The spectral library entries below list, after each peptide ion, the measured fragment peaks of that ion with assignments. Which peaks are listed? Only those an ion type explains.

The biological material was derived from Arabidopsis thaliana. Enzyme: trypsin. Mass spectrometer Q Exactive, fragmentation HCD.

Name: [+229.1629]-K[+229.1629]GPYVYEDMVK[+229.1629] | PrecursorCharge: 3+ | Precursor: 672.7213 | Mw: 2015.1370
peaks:
1) 705.886 (1.00) = b8²⁺
2) 452.786 (0.66) = b4²⁺
3) 502.320 (0.62) = b5²⁺
4) 376.275 (0.52) = y1
5) 606.383 (0.47) = y3
6) 1013.515 (0.43) = y6
7) 721.410 (0.42) = y4
8) 230.170 (0.40) = cleaved tag
9) 850.452 (0.38) = y5
10) 583.852 (0.34) = b6²⁺
11) 475.343 (0.32) = y2
12) 648.374 (0.26) = b7²⁺
13) 771.405 (0.22) = b9²⁺
14) 587.428 (0.13) = b1
15) 1003.632 (0.13) = b5
16) 904.566 (0.12) = b4
17) 666.717 (0.11) = prec-H2O³⁺
18) 136.075 (0.11) = imm(Y)
19) 820.940 (0.10) = b10²⁺
20) 1112.574 (0.09) = y7
21) 322.728 (0.09) = b2²⁺
22) 975.638 (0.08) = a5
23) 876.573 (0.07) = a4
24) 1410.765 (0.07) = b8
25) 294.217 (0.07) = b1²⁺
26) 832.445 (0.06) = y5-H2O
27) 408.141 (0.06) = internal-YED
28) 1429.726 (0.06) = y10
29) 371.254 (0.05) = b3²⁺
30) 644.448 (0.04) = b2
Match probability: 0.99

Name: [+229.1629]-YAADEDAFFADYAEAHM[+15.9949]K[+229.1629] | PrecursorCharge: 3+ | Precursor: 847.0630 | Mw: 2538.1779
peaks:
1) 965.440 (1.00) = b7
2) 894.404 (0.68) = b6
3) 1112.508 (0.63) = b8
4) 120.081 (0.56) = imm(F)
5) 459.312 (0.46) = y2-CH4SO
6) 596.371 (0.37) = y3-CH4SO
7) 650.334 (0.29) = b4
8) 376.275 (0.25) = y1
9) 667.409 (0.25) = y4-CH4SO
10) 230.170 (0.21) = cleaved tag
11) 796.451 (0.21) = y5-CH4SO
12) 867.489 (0.20) = y6-CH4SO
13) 136.076 (0.20) = imm(Y)
14) 298.689 (0.17) = y3-CH4SO²⁺
15) 523.310 (0.17) = y2
16) 1445.642 (0.17) = b11
17) 334.140 (0.16) = internal-DAF
18) 660.370 (0.15) = y3
19) 825.733 (0.14) = prec-CH4SO³⁺
20) 535.307 (0.13) = b3
21) 779.374 (0.12) = b5
22) 1216.612 (0.11) = y9-CH4SO
23) 1259.577 (0.11) = b9
24) 110.071 (0.11) = imm(H)
25) 1145.581 (0.11) = y8-CH4SO
26) 393.233 (0.10) = b1
27) 464.271 (0.10) = b2
28) 330.688 (0.10) = y3²⁺
29) 1030.554 (0.10) = y7-CH4SO
30) 931.486 (0.09) = y6
31) 1084.515 (0.08) = a8
32) 731.411 (0.08) = y4
33) 515.780 (0.08) = y7-CH4SO²⁺
34) 860.453 (0.08) = y5
35) 481.207 (0.05) = internal-DAFF
36) 245.076 (0.05) = internal-DE
37) 334.207 (0.05) = y4-CH4SO²⁺
38) 350.134 (0.05) = internal-ADY
39) 219.112 (0.05) = internal-AF
40) 1209.574 (0.04) = y8
41) 1330.621 (0.04) = b10
42) 547.779 (0.04) = y7²⁺
43) 937.446 (0.04) = a7
44) 295.143 (0.04) = internal-FF
45) 365.237 (0.04) = a1
46) 209.103 (0.04) = internal-AH
47) 267.149 (0.04) = internal-FF-CO
48) 360.103 (0.04) = internal-DED
49) 366.211 (0.04) = y4²⁺
50) 1280.619 (0.03) = y9
51) 430.729 (0.03) = y5²⁺
Match probability: 0.99